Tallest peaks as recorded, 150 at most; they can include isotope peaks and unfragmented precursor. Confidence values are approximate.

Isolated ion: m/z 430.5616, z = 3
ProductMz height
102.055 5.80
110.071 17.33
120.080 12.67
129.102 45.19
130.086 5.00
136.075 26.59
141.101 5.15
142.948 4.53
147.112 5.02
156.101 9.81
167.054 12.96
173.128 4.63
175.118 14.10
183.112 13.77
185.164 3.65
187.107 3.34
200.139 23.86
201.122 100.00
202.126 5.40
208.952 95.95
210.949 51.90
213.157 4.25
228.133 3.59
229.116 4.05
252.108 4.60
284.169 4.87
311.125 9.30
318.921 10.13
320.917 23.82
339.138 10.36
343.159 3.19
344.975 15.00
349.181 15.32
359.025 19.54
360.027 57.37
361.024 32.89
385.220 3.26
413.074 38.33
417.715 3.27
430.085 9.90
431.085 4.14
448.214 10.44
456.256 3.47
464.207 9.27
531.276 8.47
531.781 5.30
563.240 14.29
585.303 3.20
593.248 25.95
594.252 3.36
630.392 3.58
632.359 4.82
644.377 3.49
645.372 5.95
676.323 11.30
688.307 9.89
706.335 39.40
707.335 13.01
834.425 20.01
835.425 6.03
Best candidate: DINLKLEDSSR, very strong, 99%
Formula: C53H92N16O21
Calculated monoisotopic mass: 1288.6623 Da
Precursor error: +0.5 ppm
Intensity explained: 30%
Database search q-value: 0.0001
Protein match: Lipopolysaccharide/O-antigen transport protein (VC_0247, Q9KVA2)
Neutral mass: 1288.663 Da
Fragment matches:
* 102.055 = imm E
* 175.118 = y1+
* 201.122 = a2+
* 202.126 = a2+ isotope
* 229.116 = b2+
* 343.159 = b3+
* 349.181 = y3+
* 417.715 = y7++
* 464.207 = y4+
* 531.276 = y9++
* 531.781 = y9++ isotope
* 593.248 = y5+
* 594.252 = y5+ isotope
* 706.335 = y6+
* 707.335 = y6+ isotope
* 834.425 = y7+
* 835.425 = y7+ isotope

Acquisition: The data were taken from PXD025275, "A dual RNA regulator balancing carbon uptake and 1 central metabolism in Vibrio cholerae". Material from Vibrio cholerae O1 biovar El Tor str. N16961 was analysed. The sample: material: cell lysate immunoprecipitate; genotype: wild type with empty vector control; treatment: anti-FLAG pull-down; medium: LB; time: mid-log phase. Protein digestion was performed with trypsin. Peptides were fragmented with HCD and the spectra were recorded on Q Exactive Plus.